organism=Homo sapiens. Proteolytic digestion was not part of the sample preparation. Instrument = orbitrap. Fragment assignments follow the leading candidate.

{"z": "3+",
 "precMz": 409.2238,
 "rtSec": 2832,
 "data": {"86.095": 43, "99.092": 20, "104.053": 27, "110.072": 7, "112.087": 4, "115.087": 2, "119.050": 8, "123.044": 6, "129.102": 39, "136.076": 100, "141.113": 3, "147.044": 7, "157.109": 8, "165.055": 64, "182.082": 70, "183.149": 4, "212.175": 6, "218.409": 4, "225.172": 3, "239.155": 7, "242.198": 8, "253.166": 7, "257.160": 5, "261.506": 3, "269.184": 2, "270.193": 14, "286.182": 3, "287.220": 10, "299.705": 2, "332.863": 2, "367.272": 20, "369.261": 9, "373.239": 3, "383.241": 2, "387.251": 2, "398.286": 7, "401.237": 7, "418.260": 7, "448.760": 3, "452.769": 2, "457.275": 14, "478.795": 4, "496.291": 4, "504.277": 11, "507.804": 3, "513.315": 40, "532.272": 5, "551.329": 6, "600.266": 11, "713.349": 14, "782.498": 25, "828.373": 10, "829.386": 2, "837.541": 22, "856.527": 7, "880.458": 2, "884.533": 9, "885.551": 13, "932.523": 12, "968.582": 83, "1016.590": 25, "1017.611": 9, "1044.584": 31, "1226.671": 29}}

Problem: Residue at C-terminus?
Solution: That is tyrosine (Y).

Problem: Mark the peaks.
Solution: {"imm L/I": 86.095, "imm M": 104.053, "imm R-NH3": 112.087, "imm Y": 136.076, "y1+": 182.082, "a2+": 242.198, "b2-NH3+": 253.166, "b4++": 257.160, "b2+": 270.193, "b6-NH3++": 383.241, "b3+": 398.286, "internal-IRM": 401.237, "b7-NH3++": 448.760, "b7++": 457.275, "b4-NH3+": 496.291, "b4+": 513.315, "internal-IRMM": 532.272, "y4+": 600.266, "y5+": 713.349, "b6+": 782.498, "y6+": 828.373, "a8+": 1016.590, "b8+": 1044.584}

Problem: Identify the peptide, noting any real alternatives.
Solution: RIKDIRMMY
Probability: 99%

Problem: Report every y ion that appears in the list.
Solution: y1, y4, y5 and y6.

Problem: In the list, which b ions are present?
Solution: b2, b3, b4, b6, b7 and b8.